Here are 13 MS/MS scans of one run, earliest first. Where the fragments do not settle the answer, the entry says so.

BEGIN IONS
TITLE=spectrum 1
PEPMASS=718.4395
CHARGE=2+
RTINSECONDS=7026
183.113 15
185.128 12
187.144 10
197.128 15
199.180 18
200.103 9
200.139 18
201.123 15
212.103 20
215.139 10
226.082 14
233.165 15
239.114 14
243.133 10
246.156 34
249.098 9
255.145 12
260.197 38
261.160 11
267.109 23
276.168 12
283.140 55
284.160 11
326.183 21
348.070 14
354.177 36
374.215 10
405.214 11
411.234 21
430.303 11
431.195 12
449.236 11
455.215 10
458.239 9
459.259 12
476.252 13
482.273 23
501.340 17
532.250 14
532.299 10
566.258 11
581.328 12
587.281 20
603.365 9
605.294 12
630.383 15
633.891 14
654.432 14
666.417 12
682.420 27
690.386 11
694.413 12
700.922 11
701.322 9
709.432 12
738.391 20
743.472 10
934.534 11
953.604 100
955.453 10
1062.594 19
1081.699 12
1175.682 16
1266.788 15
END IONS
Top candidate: APGGAKPLIEAGLLK picked at isotope +1 [secure, 99%]
Theoretical neutral mass: 1433.8606 Da
Protein: Peptidase, M20/M25/M40 family (CT1052, Q8KDJ8)
Measured neutral mass: 1434.864 Da (M+1 peak)
Explained peaks:
y2 260.197
y4 430.303
y5 501.340
y6 630.383
y7 743.472
y9 953.604
y10 1081.699
y13 1266.788
y13²⁺ 633.891
y14²⁺ 682.420
b4 283.140
b5 354.177
b6 482.273
b10 934.534
b12 1062.594
b13 1175.682
b10-NH3²⁺ 459.259
a4 255.145
a5 326.183
int AK 200.139
int PGG 212.103
int IE-CO 215.139
int IE 243.133
int PGGAK 411.234
int PLIEAG 581.328

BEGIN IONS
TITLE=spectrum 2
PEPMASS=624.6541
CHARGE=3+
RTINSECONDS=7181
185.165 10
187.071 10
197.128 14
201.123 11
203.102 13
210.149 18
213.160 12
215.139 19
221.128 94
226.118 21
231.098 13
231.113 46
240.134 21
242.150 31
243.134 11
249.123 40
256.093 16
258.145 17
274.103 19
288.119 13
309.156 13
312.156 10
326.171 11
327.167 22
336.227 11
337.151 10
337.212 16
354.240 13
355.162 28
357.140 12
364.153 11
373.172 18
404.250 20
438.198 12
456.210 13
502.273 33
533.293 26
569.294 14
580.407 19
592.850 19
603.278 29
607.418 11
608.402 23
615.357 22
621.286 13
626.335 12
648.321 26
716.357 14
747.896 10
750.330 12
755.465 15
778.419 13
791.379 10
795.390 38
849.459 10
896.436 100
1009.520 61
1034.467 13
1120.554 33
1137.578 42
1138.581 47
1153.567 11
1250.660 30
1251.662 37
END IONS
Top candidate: FTEGSVIQITFDEKEK picked at isotope +1 [secure, 99%]
Theoretical neutral mass: 1869.9360 Da
Protein: ATP-dependent Clp protease, ATP-binding subunit ClpC (clpC, Q8KFX9)
Measured neutral mass: 1870.940 Da (M+1 peak)
Explained peaks:
y3 404.250
y4 533.293
y5 648.321
y6 795.390
y7 896.436
y8 1009.520
y9 1137.578
y9²⁺ 569.294
y10 1250.660
b2 249.123
b6 621.286
y2-H2O 258.145
y9-NH3 1120.554
b2-H2O 231.113
b6-H2O 603.278
b7-H2O 716.357
a2 221.128
int VI-CO 185.165
int EG 187.071
int IT-H2O 197.128
int TE-CO 203.102
int VI 213.160
int IT 215.139
int TE 231.098
int IQ 242.150
int EGS-H2O 256.093
int EGS 274.103
int TEG 288.119
int DEK-H2O 355.162
int TFD 364.153
int DEK 373.172
y9 isotope 1138.581
y10 isotope 1251.662

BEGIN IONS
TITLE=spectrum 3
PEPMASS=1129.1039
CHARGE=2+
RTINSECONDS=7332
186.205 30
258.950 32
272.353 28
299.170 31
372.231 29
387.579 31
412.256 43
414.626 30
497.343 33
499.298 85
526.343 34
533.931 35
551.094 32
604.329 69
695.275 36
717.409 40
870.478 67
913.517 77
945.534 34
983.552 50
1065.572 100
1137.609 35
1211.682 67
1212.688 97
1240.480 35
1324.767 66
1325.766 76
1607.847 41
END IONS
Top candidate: LLETAM[+15.9949]QELGQITGQKPQVR picked at isotope +1 [uncertain, 60%]
Measured neutral mass: 2256.193 Da (M+1 peak)
Explained peaks:
y4 499.298
y8 913.517
y11 1211.682
y12 1324.767
int LGQ 299.170
int LGQI 412.256
y11 isotope 1212.688
y12 isotope 1325.766

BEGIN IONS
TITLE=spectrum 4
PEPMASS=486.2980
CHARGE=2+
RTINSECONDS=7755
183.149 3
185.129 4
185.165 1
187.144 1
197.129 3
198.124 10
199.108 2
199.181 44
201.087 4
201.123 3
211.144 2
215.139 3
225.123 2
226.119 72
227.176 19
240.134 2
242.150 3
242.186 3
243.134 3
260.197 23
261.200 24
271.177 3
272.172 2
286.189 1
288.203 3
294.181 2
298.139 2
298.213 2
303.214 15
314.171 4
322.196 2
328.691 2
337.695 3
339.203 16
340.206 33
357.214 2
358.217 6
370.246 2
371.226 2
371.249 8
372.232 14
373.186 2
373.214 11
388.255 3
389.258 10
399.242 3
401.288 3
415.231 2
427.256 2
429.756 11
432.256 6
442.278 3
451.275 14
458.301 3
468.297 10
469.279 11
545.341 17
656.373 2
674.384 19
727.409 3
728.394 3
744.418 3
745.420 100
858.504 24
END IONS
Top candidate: ILAEIEKR [secure, 99%]
Theoretical neutral mass: 970.5811 Da
Precursor mass error: +0.3 ppm
Protein: fructose-bisphosphate aldolase (fbaA, Q8KDJ7)
Measured neutral mass: 970.581 Da
Explained peaks:
y2 303.214
y3 432.256
y4 545.341
y5 674.384
y5²⁺ 337.695
y6 745.420
y6²⁺ 373.214
y7 858.504
y7²⁺ 429.756
b2 227.176
b3 298.213
b4 427.256
b7²⁺ 399.242
y2-NH3 286.189
y3-NH3 415.231
y5-H2O 656.373
y5-H2O²⁺ 328.691
y6-H2O 727.409
y6-NH3 728.394
a2 199.181
int LA 185.129
int AE 201.087
int EI-CO 215.139
int EI-H2O 225.123
int EI 243.134
int LAE 314.171

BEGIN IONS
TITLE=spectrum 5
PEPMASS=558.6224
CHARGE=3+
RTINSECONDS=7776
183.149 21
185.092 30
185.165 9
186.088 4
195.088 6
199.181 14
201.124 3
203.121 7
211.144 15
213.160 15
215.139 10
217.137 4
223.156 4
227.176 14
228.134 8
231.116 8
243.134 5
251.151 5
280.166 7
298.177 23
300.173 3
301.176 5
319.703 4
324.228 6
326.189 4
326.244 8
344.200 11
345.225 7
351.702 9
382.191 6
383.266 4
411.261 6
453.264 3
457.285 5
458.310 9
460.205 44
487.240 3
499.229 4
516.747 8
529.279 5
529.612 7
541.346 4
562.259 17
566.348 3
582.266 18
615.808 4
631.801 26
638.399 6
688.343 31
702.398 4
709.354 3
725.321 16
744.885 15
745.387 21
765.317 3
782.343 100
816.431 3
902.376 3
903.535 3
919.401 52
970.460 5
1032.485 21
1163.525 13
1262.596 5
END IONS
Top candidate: SPLLVMLHGYGSNER picked at isotope +1 [secure, 99%]
Theoretical neutral mass: 1671.8403 Da
Protein: Serine esterase (CT1856, Q8KBD2)
Measured neutral mass: 1672.845 Da (M+1 peak)
Explained peaks:
y5 562.259
y6 725.321
y7 782.343
y8 919.401
y8²⁺ 460.205
y9 1032.485
y9²⁺ 516.747
y10 1163.525
y10²⁺ 582.266
y11 1262.596
y11²⁺ 631.801
y12²⁺ 688.343
y13²⁺ 744.885
y14³⁺ 529.279
b2 185.092
b3 298.177
b4 411.261
y7-NH3 765.317
y8-NH3 902.376
b3-H2O 280.166
a4 383.266
int PL-CO 183.149
int LV-CO 185.165
int HG 195.088
int LL-CO 199.181
int VM-CO 203.121
int PL 211.144
int LV 213.160
int LH-CO 223.156
int LL 227.176
int VM 231.116
int LH 251.151
int PLL 324.228
int LLV 326.244
int LVM 344.200
int MLH 382.191
int LLVM 457.285
y14³⁺ isotope 529.612
y13²⁺ isotope 745.387

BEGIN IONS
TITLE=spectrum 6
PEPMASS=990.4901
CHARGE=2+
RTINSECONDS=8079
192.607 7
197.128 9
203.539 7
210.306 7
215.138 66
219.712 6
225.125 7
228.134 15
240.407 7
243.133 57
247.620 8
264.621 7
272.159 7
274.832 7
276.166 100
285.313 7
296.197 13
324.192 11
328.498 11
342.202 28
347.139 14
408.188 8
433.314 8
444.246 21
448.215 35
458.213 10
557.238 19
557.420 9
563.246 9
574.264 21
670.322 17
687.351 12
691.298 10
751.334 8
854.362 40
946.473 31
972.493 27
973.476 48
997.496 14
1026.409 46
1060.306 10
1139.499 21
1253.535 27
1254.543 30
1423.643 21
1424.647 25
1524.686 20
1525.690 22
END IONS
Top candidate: EIVLTGINIGDYQDGDTR picked at isotope +1 [secure, 99%]
Theoretical neutral mass: 1977.9643 Da
Protein: MiaB-like tRNA modifying enzyme (CT0291.1, Q4W554)
Measured neutral mass: 1978.966 Da (M+1 peak)
Explained peaks:
y2 276.166
y4 448.215
y5 563.246
y6 691.298
y7 854.362
y9 1026.409
y10 1139.499
y11 1253.535
y13 1423.643
y14 1524.686
b2 243.133
b3 342.202
b2-H2O 225.125
b3-H2O 324.192
a2 215.138
int IN 228.134
int LTG 272.159
y11 isotope 1254.543
y13 isotope 1424.647
y14 isotope 1525.690

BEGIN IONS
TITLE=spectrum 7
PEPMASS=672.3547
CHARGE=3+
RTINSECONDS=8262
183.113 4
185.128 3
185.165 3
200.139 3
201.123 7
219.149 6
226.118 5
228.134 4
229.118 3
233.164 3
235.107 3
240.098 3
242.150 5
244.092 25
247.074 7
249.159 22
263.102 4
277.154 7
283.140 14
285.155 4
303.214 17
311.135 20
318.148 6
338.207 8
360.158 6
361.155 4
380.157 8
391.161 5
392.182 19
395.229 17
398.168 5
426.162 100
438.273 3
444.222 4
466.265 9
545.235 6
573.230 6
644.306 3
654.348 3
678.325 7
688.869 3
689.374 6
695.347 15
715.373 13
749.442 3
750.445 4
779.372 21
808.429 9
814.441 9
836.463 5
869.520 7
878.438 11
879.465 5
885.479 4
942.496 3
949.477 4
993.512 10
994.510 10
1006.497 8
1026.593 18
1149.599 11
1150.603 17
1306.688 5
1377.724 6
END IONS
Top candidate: YLDMIAGVGVNAIGYGDKR picked at isotope +3 [probable, 90%]
Theoretical neutral mass: 2011.0197 Da
Protein: Acetylornithine aminotransferase (argD, P59316)
Measured neutral mass: 2014.042 Da (M+3 peak)
Explained peaks:
y2 303.214
y6 695.347
y7 808.429
y8 879.465
y9 993.512
y11 1149.599
y14²⁺ 688.869
b2 277.154
b3 392.182
y6-NH3 678.325
a2 249.159
int AGV 228.134
int IAG 242.150
int VNA 285.155
int LDM 360.158
y14²⁺ isotope 689.374
y9 isotope 994.510
y11 isotope 1150.603

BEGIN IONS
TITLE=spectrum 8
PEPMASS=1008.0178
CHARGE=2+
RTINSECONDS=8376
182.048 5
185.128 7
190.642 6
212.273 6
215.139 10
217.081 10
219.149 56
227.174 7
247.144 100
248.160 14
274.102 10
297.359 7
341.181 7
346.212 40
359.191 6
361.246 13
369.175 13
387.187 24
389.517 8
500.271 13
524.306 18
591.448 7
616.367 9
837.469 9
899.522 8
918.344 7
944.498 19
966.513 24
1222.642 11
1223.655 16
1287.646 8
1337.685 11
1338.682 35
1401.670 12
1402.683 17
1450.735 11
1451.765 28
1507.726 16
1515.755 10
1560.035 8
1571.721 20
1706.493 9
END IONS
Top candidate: IGDTIIDGSISHQLEM[+15.9949]LR picked at isotope +1 [favoured, 65%]
Measured neutral mass: 2014.021 Da (M+1 peak)
Explained peaks:
y12 1401.670
b4 387.187
b5 500.271
b13 1337.685
b14 1450.735
b4-H2O 369.175
a4 359.191
b13 isotope 1338.682
y12 isotope 1402.683

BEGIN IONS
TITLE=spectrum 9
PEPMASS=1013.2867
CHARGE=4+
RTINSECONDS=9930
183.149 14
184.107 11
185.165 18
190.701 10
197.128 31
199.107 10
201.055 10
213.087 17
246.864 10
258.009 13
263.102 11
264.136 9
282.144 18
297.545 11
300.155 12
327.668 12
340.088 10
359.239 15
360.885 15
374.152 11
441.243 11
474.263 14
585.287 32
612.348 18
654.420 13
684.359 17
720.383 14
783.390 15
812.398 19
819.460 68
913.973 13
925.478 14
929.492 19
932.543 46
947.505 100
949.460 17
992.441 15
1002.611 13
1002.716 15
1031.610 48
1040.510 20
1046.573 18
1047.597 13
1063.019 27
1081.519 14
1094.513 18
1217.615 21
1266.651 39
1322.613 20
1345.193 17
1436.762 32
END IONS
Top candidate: VKYDTLVIVPTTIGDPVISNSGIDDGIGYVPTHHNTLK picked at isotope +1 [probable, 90%]
Theoretical neutral mass: 4048.1157 Da
Protein: Sulfide dehydrogenase, flavoprotein subunit, putative (CT1025, Q8KDM1)
Measured neutral mass: 4049.118 Da (M+1 peak)
Explained peaks:
y5 612.348
y8 947.505
y9 1046.573
y11 1266.651
y13 1436.762
y20²⁺ 1063.019
y23²⁺ 1217.615
b6 720.383
b7 819.460
b8 932.543
b9 1031.610
y8-H2O 929.492
int VP 197.128
int PT 199.107
int DP 213.087
int PTT-H2O 282.144
int PTT 300.155
int PTTIGD 585.287

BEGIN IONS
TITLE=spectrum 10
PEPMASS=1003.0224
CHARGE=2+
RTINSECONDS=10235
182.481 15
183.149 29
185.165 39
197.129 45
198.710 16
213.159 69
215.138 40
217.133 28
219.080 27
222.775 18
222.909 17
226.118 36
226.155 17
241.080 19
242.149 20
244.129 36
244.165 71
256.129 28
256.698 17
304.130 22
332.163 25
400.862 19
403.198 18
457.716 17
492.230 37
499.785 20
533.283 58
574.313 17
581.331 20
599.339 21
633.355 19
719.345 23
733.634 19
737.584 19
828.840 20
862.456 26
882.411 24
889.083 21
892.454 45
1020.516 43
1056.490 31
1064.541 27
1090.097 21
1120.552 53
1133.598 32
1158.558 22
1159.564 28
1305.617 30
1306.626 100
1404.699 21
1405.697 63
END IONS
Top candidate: ELDKLVFYLYGEPFNR picked at isotope +2 [probable, 90%]
Theoretical neutral mass: 2002.0200 Da
Protein: Photosystem P840 reaction center, large subunit (CT2020, Q8KAY0)
Measured neutral mass: 2004.030 Da (M+2 peak)
Explained peaks:
y4 533.283
y6 719.345
y7 882.411
y9 1158.558
y10 1305.617
y11 1404.699
b5 599.339
b5-H2O 581.331
a2 215.138
y9 isotope 1159.564
y10 isotope 1306.626
y11 isotope 1405.697

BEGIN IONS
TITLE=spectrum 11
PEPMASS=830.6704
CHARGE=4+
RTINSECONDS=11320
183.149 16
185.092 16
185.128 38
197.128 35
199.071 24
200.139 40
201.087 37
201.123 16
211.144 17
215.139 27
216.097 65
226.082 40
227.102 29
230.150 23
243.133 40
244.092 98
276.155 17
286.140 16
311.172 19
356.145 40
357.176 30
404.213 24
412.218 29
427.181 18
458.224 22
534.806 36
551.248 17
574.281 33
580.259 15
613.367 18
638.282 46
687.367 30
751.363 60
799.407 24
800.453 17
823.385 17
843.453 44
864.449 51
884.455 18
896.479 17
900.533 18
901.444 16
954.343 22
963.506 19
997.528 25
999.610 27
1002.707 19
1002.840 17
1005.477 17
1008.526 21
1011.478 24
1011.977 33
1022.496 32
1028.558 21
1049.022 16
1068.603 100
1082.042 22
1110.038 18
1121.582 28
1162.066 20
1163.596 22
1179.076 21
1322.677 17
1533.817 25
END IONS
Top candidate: NELTKPVNTPEEAEAVGIELAEVLLSM[+15.9949]GAEK and a sodium ion in place of a proton (+21.982 Da), position not fixed by the fragments [probable, 90%]
Protein: Porphobilinogen deaminase (hemC, Q8KCJ4)
Measured neutral mass: 3318.652 Da
Explained peaks:
y2 276.155
y4 404.213
y5 551.248
y6 638.282
y7 751.363
y8 864.449
y11 1163.596
y15²⁺ 799.407
y17²⁺ 884.455
y20²⁺ 1049.022
y22²⁺ 1162.066
b2 244.092
b3 357.176
b4 458.224
b8 896.479
b9 997.528
b19²⁺ 1022.496
b22²⁺ 1179.076
y6-CH4SO 574.281
y7-CH4SO 687.367
y8-CH4SO 800.453
y10-CH4SO 1028.558
y15-CH4SO 1533.817
b2-H2O 226.082
a2 216.097
int PVN 311.172
int PEE 356.145
int PVNT 412.218
int PEEA 427.181

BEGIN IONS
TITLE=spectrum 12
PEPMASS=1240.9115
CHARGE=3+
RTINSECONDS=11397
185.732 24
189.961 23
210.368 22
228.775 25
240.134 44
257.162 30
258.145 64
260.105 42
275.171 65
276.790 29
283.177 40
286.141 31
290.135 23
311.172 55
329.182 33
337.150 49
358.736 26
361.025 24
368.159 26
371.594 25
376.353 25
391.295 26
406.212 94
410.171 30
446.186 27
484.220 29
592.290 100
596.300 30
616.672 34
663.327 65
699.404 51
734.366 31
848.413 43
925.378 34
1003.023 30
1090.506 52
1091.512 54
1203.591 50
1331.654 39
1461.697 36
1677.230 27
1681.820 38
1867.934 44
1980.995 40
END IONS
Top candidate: AGSIIGDIFFDFDSSALSSEAQ[+0.9840]EQLNQNAAWMQK picked at isotope +1 [uncertain, 40%] / AGSIIGDIFFDFDSSALSSEAQEQLNQNAAWMQK picked at isotope +2 [outside chance, 30%] / AGSIIGDIFFDFDSSALSSEAQEQ[+0.9840]LNQNAAWMQK picked at isotope +1 [outside chance, 20%]
The 1 Da shift has two readings: isotope or deamidation.
Protein: Peptidoglycan-associated lipoprotein (pal, Q8KEP8)
Measured neutral mass: 3719.713 Da (M+1 peak)
Explained peaks (first sequence):
y2 275.171
y3 406.212
y4 592.290
y5 663.327
y6 734.366
y7 848.413
y9 1090.506
y10 1203.591
y11 1331.654
b4 329.182
y2-H2O 257.162
y2-NH3 258.145
b4-H2O 311.172
b7-H2O 596.300
int MQ 260.105
int IGD 286.141
int FFD 410.171
int WMQ 446.186
y9 isotope 1091.512

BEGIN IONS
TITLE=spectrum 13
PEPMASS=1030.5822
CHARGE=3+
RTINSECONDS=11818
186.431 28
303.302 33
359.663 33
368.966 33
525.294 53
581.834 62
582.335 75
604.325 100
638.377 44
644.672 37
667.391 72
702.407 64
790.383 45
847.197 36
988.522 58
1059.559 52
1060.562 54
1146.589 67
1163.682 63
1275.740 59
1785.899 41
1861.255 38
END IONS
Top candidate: HLIMPATTIALLGAIEALLSAVVADGMIGAR picked at isotope +1 [probable, 90%]
Theoretical neutral mass: 3087.7188 Da
Protein: Sulfate transporter family protein (CT0714, Q8KEH5)
Measured neutral mass: 3088.725 Da (M+1 peak)
Explained peaks:
y6 604.325
y8 790.383
y10 988.522
y11 1059.559
y12 1146.589
b10²⁺ 525.294
b11²⁺ 581.834
b12 1275.740
b12²⁺ 638.377
b14²⁺ 702.407
b11²⁺ isotope 582.335
y11 isotope 1060.562

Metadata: Organism: Chlorobaculum tepidum TLS. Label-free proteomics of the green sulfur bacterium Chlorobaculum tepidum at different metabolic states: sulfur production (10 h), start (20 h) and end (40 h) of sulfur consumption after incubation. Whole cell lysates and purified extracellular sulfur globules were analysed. Cleavage enzyme: trypsin. Fragmentation was carried out by HCD.